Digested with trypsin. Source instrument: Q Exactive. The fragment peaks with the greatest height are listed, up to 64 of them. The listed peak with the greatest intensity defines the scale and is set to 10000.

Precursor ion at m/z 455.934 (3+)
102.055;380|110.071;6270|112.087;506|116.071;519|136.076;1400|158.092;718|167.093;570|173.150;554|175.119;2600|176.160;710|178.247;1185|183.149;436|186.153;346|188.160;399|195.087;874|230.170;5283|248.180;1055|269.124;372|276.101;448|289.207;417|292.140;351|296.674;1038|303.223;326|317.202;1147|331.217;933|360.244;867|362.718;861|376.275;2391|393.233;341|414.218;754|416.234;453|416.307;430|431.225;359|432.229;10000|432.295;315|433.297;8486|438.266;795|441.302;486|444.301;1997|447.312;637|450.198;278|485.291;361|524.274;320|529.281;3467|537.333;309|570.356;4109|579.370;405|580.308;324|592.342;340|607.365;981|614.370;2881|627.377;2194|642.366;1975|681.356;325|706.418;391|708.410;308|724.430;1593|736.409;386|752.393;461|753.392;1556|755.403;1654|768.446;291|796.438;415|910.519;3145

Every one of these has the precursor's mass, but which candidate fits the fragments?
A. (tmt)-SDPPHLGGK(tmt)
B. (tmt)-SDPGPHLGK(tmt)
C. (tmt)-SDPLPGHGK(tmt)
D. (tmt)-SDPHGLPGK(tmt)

C, peptide (tmt)-SDPLPGHGK(tmt).

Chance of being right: 0.99
Peak annotations: 432.229 b2, 433.297 y2, 110.071 H immonium, 230.170 whole tag, 570.356 y3, 529.281 b3, 614.370 a4, 376.275 y1, 627.377 y4, 642.366 b4, 724.430 y5, 317.202 b1, 195.087 GH internal, 362.718 y5++, 414.218 b2-H2O, 167.093 GH-CO internal, 289.207 a1, 796.438 b6, 292.140 PGH internal, 768.446 a6